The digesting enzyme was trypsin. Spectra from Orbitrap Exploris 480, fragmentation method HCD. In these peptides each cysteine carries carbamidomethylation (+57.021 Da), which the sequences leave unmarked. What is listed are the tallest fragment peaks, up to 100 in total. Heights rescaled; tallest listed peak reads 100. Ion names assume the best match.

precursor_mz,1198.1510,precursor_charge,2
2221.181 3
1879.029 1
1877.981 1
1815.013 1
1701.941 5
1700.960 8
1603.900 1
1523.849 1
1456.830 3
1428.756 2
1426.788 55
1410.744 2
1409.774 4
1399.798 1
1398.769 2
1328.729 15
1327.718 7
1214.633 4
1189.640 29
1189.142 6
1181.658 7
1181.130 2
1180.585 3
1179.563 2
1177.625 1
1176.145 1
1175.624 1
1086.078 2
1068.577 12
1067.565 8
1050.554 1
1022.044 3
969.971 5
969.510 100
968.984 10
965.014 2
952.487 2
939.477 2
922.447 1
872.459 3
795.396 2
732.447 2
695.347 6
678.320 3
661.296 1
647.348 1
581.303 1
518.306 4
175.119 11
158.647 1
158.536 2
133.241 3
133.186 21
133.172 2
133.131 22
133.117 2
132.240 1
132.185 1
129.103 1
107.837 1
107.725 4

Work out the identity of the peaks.
175.119 = y1, 518.306 = y4, 647.348 = y5, 872.459 = y7, 969.510 = y8, 1068.577 = y9, 1181.658 = y10, 1328.729 = y11, 1456.830 = y12, 1603.900 = y13, 1700.960 = y14, 1815.013 = y15, 965.014 = y16^2+, 1022.044 = y17^2+, 581.303 = b5, 695.347 = b6, 939.477 = b8, 1067.565 = b9, 1214.633 = b10, 1327.718 = b11, 1426.788 = b12, 1523.849 = b13, 1877.981 = b16, 2221.181 = b19, 952.487 = y8-NH3, 678.320 = b6-NH3, 922.447 = b8-NH3, 1409.774 = b12-NH3, 1189.142 = p-H2O^2+, 1189.640 = p-NH3^2+, 732.447 = int(PFKFLV)

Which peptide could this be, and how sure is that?
* (pyro)-QIKNNNPFKFLVPPQESQKR, very strong

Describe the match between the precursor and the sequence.
Compared with the calculated m/z (1198.1477), the error amounts to +2.8 ppm.